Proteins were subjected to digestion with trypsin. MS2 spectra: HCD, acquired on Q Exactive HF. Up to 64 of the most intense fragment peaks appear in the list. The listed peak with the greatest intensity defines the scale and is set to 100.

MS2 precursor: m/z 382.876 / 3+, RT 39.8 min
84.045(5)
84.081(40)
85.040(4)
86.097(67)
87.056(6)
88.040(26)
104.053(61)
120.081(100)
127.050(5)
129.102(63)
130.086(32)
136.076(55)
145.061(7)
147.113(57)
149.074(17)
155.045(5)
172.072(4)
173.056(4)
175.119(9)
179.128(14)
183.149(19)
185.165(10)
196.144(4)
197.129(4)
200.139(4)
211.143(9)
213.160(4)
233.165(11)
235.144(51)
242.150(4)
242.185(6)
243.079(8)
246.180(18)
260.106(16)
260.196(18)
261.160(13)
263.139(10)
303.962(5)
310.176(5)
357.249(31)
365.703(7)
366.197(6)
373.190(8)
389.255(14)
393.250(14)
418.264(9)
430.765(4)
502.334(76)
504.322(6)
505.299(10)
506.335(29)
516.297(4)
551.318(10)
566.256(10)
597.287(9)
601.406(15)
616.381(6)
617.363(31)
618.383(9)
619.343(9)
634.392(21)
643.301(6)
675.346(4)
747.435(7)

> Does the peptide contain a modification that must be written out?
Negative.

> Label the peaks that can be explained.
imm(K-NH3)	84.081
imm(L/I)	86.097
imm(N)	87.056
a1	88.040
imm(F)	120.081
y1-H2O	129.102
y1-NH3	130.086
a2	145.061
y1	147.113
b2-H2O	155.045
b2	173.056
y3^2	179.128
y2-H2O	242.185
y2	260.196
y5^2	310.176
y3	357.249
y7^2	430.765
y4	504.322
y9^2	516.297
y5	619.343
b6	643.301
y6	747.435

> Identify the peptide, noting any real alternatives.
DGNLKDFPIK
Estimated probability: 99%

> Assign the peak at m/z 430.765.
The ion at m/z 430.765 is y7^2, corresponding to the last 7 residues (LKDFPIK), charge 2+.

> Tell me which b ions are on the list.
b2 and b6.